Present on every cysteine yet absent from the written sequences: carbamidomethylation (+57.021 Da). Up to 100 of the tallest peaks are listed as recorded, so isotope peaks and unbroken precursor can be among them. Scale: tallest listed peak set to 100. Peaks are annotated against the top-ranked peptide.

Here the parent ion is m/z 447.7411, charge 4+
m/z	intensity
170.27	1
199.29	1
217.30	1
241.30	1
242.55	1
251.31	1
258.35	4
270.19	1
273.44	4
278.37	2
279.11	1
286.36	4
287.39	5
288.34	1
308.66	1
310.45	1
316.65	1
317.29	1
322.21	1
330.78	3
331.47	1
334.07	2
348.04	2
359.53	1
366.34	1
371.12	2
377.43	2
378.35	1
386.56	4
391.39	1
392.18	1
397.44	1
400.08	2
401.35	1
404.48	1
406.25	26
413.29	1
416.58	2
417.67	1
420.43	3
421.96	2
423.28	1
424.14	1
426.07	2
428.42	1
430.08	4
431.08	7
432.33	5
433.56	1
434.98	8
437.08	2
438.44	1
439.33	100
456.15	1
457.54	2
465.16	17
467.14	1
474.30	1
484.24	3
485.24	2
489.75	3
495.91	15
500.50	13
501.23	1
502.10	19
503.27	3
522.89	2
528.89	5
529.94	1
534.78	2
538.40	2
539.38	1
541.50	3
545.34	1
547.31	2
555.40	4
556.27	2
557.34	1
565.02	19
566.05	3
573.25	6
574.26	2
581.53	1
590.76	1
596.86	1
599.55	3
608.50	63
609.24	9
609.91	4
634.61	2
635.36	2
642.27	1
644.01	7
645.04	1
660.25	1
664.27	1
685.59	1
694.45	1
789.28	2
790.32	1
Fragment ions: 465.16: y8++ | 500.50: y9++ +A | 565.02: y10++ +E | 608.50: y11++ +S | 406.25: y11+++ | 644.01: y12++ +A | 502.10: b4 | 573.25: b5 +A | 789.28: b7 +SE | 484.24: b4-H2O | 503.27: b4 iso1 | 574.26: b5 iso1 | 790.32: b7 iso1
Peptide candidates:
  WVDTASEAPHLLLHAK, 99%
Mods: none
Calculated monoisotopic mass: 1786.9366 Da
Precursor mass error: -0.7 ppm
Backbone bonds with an ion: 5 of 15
Protein: tripeptidyl-peptidase II (CHLRE_16g675350v5, A0A2K3CVF8)
Protein's organism: Chlamydomonas reinhardtii
Precursor neutral mass: 1786.935 Da
Order not shown by the fragments: W1-T4, P9-K16

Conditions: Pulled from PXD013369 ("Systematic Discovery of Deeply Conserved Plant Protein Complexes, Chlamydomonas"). Derived from Chlamydomonas reinhardtii. Proteolysis was carried out with trypsin. For these spectra the fragmentation method was CID. Fragment tolerance: 0.5 m/z.